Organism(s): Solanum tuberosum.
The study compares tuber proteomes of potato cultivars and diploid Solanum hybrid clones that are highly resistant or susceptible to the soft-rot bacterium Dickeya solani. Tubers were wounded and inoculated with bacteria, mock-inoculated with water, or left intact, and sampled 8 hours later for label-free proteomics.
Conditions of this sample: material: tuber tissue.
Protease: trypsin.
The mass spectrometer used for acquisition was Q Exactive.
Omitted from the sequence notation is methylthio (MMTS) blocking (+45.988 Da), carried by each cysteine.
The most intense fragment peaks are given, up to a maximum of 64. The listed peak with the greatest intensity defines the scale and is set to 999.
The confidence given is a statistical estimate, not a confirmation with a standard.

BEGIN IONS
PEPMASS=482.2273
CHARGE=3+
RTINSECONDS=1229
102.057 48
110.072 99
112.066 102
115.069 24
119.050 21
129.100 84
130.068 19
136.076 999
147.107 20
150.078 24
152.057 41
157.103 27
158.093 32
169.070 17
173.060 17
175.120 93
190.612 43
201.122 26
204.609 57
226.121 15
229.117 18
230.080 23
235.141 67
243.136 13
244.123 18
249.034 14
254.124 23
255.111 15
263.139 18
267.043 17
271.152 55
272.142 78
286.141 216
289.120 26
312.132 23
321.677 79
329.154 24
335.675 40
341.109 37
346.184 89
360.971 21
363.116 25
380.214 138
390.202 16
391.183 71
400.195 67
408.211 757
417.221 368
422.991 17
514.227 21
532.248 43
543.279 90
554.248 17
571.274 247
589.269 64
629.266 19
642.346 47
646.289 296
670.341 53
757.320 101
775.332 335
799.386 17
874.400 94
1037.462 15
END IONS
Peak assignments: 175.120 = y1, 346.184 = y3, 417.221 = y4, 532.248 = y5, 589.269 = y6, 646.289 = y7, 775.332 = y8, 874.400 = y9, 1037.462 = y10, 271.152 = b2, 408.211 = b3, 204.609 = b3^2, 571.274 = b4, 286.141 = b4^2, 670.341 = b5, 335.675 = b5^2, 799.386 = b6, 400.195 = b6^2, 158.093 = y1-NH3, 329.154 = y3-NH3, 629.266 = y7-NH3, 757.320 = y8-H2O, 254.124 = b2-NH3, 390.202 = b3-H2O, 391.183 = b3-NH3, 554.248 = b4-NH3, 380.214 = a3, 543.279 = a4, 642.346 = a5, 201.122 = internal VE-CO, 229.117 = internal VE, 263.139 = internal YV, 110.072 = imm. H, 136.076 = imm. Y
Call: RNHYVEGGDAGNR - secure
Theoretical neutral mass: 1443.6603 Da; Share of listed intensity explained: 82%; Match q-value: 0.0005; Neutral mass: 1443.660 Da; Order not fixed by the main ion series: R1-N2, G11-N12